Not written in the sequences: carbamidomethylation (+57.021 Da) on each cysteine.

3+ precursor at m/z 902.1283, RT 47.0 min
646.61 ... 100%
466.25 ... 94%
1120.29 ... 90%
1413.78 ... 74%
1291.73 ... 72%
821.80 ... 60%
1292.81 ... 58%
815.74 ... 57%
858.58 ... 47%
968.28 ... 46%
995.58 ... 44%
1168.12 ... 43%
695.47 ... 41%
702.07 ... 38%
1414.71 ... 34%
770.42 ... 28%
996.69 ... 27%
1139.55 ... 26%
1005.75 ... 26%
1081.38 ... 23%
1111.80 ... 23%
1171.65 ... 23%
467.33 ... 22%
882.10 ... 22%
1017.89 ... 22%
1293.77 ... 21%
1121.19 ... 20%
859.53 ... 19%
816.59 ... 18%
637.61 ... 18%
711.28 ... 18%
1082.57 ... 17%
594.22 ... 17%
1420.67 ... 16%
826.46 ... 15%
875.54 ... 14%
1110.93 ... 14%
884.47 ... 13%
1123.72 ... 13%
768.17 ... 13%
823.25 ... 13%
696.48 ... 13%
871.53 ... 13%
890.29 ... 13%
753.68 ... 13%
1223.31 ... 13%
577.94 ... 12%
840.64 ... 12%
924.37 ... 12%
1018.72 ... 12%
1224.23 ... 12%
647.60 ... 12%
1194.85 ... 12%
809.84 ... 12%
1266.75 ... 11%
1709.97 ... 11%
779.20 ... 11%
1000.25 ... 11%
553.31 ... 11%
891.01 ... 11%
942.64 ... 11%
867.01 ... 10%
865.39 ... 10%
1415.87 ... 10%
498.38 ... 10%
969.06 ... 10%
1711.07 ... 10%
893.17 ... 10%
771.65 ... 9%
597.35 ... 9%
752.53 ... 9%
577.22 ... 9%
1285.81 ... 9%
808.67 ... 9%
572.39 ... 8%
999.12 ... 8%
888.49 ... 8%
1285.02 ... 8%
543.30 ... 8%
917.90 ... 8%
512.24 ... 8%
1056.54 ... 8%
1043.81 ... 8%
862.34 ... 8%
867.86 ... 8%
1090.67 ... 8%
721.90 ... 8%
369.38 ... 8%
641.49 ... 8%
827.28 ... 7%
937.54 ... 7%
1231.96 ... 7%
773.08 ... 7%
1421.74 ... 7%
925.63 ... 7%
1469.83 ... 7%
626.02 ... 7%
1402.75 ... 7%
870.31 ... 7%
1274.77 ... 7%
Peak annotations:
y3	369.38
y4	466.25
y6	695.47
y7	858.58
y8	995.58
y8(2+)	498.38
y9	1123.72
y11	1291.73
y11(2+)	646.61
y12	1420.67
y13(3+)	512.24
y15(2+)	882.10
y17(2+)	968.28
y18(2+)	1017.89
y22(2+)	1231.96
y22(3+)	821.80
b5	543.30
b7	770.42
b8	871.53
b9	942.64
b11	1171.65
b13	1413.78
b16	1709.97
b17(2+)	924.37
b18(2+)	1005.75
b20(2+)	1120.29
y11-17	1274.77
y12-18	1402.75
y12-18(2+)	702.07
b7-18	752.53
b9-17	925.63
b12-18	1266.75
y4 M+1	467.33
y6 M+1	696.48
y7 M+1	859.53
y8 M+1	996.69
y11 M+1	1292.81
b13 M+1	1414.71
y12 M+1	1421.74
b16 M+1	1711.07
Possible identities:
#1 LEQGDKVTATQIEPAQHYTQPPPR (high)
Modified residues: none | Precursor mass error: +0.5 ppm | Backbone bonds with an ion: 15 of 23 | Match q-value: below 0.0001 | Measured neutral mass: 2703.363 Da | Stretches of unproven order: L1-E2, Q3-D5, T10-Q11, P14-A15, T19-Q20, P22-R24

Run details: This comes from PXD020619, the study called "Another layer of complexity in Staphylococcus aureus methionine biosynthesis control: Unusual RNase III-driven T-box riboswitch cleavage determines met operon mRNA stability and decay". Sample organism: Staphylococcus aureus subsp. aureus str. Newman. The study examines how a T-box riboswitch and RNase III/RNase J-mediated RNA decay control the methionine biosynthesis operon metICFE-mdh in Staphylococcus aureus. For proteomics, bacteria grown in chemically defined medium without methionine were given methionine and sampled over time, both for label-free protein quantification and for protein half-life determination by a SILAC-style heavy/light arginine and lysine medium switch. Conditions of this sample: strain: Newman; material: cells; medium: chemically defined medium without methionine; treatment: methionine addition after methionine deprivation; dose: 10 mM methionine; time: 60 min after methionine addition; method: Orbitrap Elite, label-free. The peptides result from digestion with trypsin. Spectra were acquired by CID fragmentation. Expect fragment mass errors of up to 0.5 m/z.